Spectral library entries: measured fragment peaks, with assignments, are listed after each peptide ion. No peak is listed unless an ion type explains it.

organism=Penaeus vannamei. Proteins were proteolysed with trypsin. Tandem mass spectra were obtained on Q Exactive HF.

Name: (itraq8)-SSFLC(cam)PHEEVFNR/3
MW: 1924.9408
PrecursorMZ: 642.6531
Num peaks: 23
110.071 745 immonium H
133.043 821 immonium C(cam)
175.119 440 y1
207.124 457 int PH-CO
235.119 451 int PH
272.135 163 y2-NH3
392.240 175 b1
436.231 183 y3
465.724 517 y7 2+
479.270 421 b2
514.251 316 y8 2+
535.301 270 y4
598.345 292 a3
608.327 302 b3-H2O
626.339 999 b3
664.340 542 y5
696.327 164 b9 2+
739.424 646 b4
793.382 821 y6
899.452 346 b5
930.444 375 y7
1027.496 987 y8
1187.521 160 y9
Posterior probability: 0.99

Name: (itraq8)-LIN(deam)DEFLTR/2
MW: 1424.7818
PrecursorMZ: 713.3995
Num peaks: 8
175.119 608 y1
418.293 999 b1
531.376 293 b2
536.322 219 y4
665.359 595 y5
780.388 629 y6
895.415 758 y7
1008.497 436 y8
Posterior probability: 0.99

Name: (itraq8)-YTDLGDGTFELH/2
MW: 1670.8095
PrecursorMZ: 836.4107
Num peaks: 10
110.071 501 immonium H
136.076 175 immonium Y
156.077 999 y1
269.160 217 y2
277.117 56 int FE
468.269 174 b1
684.345 193 b3
797.429 71 b4
969.475 96 b6
1109.535 63 b8-H2O
Posterior probability: 0.99

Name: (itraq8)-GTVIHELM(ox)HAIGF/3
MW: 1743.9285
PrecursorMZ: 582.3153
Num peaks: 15
104.053 120 immonium M
110.072 999 immonium H
166.087 317 y1
171.113 77 int IG
223.108 147 y2
305.209 91 whole tag
406.748 97 b5 2+
445.268 71 b2-H2O
463.280 190 b2
471.269 336 b6 2+
527.813 185 b7 2+
562.347 357 b3
601.330 603 b8 2+
669.855 129 b9 2+
675.432 299 b4
Posterior probability: 0.98

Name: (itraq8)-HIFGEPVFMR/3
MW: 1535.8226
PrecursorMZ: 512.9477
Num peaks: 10
110.071 616 immonium H
175.119 286 y1
221.638 671 b1 2+
278.180 137 b2 2+
414.276 191 a1
442.269 999 b1
453.230 138 y3
649.348 547 y5
835.410 284 y7
982.482 327 y8
Posterior probability: 0.99

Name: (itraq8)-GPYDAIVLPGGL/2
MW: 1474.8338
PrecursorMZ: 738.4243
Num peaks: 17
127.087 75 int PG-CO
132.102 57 y1
136.076 144 immonium Y
155.081 359 int PG
189.123 62 y2
212.103 209 int PGG
246.145 88 y3
325.186 39 y4-H2O
343.197 999 y4
362.231 143 b1
456.283 91 y5
622.347 38 b3
808.411 433 b5
893.500 61 a6
921.495 441 b6
1020.563 325 b7
1133.646 97 b8
Posterior probability: 0.99